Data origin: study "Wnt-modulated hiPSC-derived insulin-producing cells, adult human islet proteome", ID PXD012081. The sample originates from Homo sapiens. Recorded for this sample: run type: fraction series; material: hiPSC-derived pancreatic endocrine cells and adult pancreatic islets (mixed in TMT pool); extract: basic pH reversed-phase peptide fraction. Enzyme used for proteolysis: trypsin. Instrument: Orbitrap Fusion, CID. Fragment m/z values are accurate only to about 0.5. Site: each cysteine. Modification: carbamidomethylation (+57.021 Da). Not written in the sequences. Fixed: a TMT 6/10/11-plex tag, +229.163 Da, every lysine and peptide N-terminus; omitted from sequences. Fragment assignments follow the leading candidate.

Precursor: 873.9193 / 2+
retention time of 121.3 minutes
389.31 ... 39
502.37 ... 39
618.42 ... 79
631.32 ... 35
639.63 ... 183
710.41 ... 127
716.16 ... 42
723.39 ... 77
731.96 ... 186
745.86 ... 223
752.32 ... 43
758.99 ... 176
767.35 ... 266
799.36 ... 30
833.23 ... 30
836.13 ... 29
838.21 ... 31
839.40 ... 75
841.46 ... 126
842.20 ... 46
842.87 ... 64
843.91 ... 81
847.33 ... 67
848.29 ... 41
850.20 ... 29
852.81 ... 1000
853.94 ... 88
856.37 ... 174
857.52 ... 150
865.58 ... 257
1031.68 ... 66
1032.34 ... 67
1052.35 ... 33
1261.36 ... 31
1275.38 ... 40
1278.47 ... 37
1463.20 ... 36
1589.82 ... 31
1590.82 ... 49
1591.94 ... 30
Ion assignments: 716.16 = b4, 847.33 = b5, 848.29 = b5 13C
Top hit: NENEMFSTVFSGR (prob. 60%); another sequence or form (prob. 40%)
Neutral mass: 1745.824 Da